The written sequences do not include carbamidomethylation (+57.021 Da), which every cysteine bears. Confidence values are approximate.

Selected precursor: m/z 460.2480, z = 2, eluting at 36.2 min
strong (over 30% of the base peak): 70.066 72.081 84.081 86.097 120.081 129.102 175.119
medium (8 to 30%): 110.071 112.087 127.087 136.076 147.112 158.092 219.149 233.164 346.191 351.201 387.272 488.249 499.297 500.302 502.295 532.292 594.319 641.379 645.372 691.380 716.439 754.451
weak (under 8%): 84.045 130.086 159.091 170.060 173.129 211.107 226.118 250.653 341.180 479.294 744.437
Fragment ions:
y1 +K	147.112
y3 +FG	351.201
y4 +K	479.294
y5 +D	594.319
y6 +P	691.380
y6²⁺	346.191
y1-H2O	129.102
y1-NH3	130.086
b2-H2O	211.107
int PDK	341.180
int PDKF	488.249
imm P	70.066
imm V	72.081
imm K-NH3	84.081
imm F	120.081
Peptide: (ac)-SVPDKFGK
ID confidence: confident
Alternative assignments: none close
Molecular formula: C42H66N10O13; Calculated monoisotopic mass: 918.4811 Da; Error: +0.4 ppm; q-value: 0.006; Taxon: Dreissena polymorpha; Measured neutral mass: 918.481 Da

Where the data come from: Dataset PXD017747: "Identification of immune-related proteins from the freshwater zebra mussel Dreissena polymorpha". This sample is of Dreissena polymorpha origin. The proteins were cleaved with trypsin. The instrument in this experiment was Q Exactive HF.